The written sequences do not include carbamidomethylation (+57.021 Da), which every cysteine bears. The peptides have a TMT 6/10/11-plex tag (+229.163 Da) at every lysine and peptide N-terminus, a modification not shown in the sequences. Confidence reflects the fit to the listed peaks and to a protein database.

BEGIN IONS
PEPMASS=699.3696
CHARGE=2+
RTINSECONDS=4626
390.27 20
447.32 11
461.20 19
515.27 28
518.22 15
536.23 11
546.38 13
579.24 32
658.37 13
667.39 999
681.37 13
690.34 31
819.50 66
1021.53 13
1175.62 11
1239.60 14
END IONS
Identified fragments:
- 447.32: y(2)
- 546.38: y(3)
- 579.24: b(3)
- 658.37: y(4)-NH3
- 690.34: precursor-H2O++
- 819.50: y(6)
Peptide call: M(+15.99)SDGSEVAK
Match confidence: highly likely, 90%
Runners-up: nothing close
Modified residues: oxidation on M1; Calculated monoisotopic mass: 1396.7274 Da; Error: -2.0 ppm; Intensity explained: 13%; Cleavages seen: 3 of 8; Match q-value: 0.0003; Measured neutral mass: 1396.725 Da; Order not shown by the fragments: M1-D3, G4-E6, A8-K9

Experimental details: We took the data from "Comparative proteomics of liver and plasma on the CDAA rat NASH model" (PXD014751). Sample source (organism): Rattus norvegicus. Sample conditions: strain: Han Wistar (RjHan:WI); time: 12 weeks on diet; diet: CDAA and CSAA animals mixed in one TMT plex. The proteins underwent trypsin digestion. Precursors were fragmented using CID; instrument: Orbitrap Fusion Lumos. Fragments were measured at unit resolution, so match them within 0.5 m/z.